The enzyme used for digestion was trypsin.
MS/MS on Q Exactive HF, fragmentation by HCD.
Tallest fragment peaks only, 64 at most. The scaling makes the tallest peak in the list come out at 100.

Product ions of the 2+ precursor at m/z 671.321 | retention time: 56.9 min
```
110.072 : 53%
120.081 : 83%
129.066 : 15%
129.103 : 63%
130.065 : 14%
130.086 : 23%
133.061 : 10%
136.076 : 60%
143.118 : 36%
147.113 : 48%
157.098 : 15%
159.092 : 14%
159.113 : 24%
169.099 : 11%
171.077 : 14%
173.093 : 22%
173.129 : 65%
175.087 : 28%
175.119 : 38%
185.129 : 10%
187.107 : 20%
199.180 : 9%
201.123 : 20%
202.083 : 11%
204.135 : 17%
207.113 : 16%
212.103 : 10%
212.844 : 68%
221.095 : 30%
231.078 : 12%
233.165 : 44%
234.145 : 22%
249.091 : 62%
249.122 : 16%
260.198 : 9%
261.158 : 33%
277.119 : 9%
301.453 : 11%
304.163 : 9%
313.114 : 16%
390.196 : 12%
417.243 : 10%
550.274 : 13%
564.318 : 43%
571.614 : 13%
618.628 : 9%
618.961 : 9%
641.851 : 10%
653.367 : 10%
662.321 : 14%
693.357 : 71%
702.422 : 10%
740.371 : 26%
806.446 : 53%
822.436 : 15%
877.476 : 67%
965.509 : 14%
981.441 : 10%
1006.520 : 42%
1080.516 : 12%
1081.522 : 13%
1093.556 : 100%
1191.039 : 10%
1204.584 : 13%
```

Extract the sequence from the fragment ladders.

The precursor is at m/z 671.321, its charge is 2+, and its neutral mass is 1340.627 Da.

Beginning at water plus a proton (19.018), read the y ions from the C-terminus:
y1 175.119: +156.101 = R
y2 304.163: +129.044 = E
y3 417.243: +113.080 = L/I
y4 564.318: +147.075 = F
y5 693.357: +129.039 = E
y6 806.446: +113.089 = L/I
y7 877.476: +71.030 = A
y8 1006.520: +129.044 = E
y9 1093.556: +87.036 = S
Gap between the last y ion and the whole peptide (MH+): 248.08 = perhaps M(+15.99) + T (order unknown)

That gives <248.08>SEALEFLER; these steps do not settle the rest. Mass does not tell L from I, so L stands for either.

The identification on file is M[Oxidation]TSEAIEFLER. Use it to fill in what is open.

- M[Oxidation]T: calculated 248.083, observed 248.08
The peptide's calculated mass is 1340.628 Da.

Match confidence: confident, 99%
What each peak is:
y1	175.119
y2	304.163
y3	417.243
y4	564.318
y5	693.357
y6	806.446
y7	877.476
y8	1006.520
y9	1093.556
b2	249.091
b2-18	231.078
a2	221.095
prec-18^2+	662.321
imm F	120.081